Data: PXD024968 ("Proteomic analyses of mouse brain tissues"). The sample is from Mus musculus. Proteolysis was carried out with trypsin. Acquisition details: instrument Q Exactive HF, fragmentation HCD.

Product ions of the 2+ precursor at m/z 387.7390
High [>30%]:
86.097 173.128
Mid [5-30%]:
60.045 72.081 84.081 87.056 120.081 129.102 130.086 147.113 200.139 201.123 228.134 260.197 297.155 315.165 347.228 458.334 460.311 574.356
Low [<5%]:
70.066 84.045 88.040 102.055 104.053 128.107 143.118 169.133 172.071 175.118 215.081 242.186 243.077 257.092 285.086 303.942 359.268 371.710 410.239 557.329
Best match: SLNLSLK
Estimated confidence: confident, 99%
Modified residues: none; Elemental formula: C34H63N9O11; Error: -1.6 ppm; Bond coverage: 5 of 6; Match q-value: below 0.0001; Neutral mass: 773.463 Da; Stretches of unproven order: S1-L2
Interpreted peaks:
173.128 a2+
86.097 immonium L/I
574.356 y5+
147.113 y1+
260.197 y2+
201.123 b2+
87.056 immonium N
347.228 y3+
129.102 y1-H2O+
228.134 internal LN
297.155 b3-H2O+
60.045 a1+
130.086 y1-NH3+
84.081 immonium K-NH3
460.311 y4+
200.139 internal LN-CO
315.165 b3+
557.329 y5-NH3+
410.239 b4-H2O+
242.186 y2-H2O+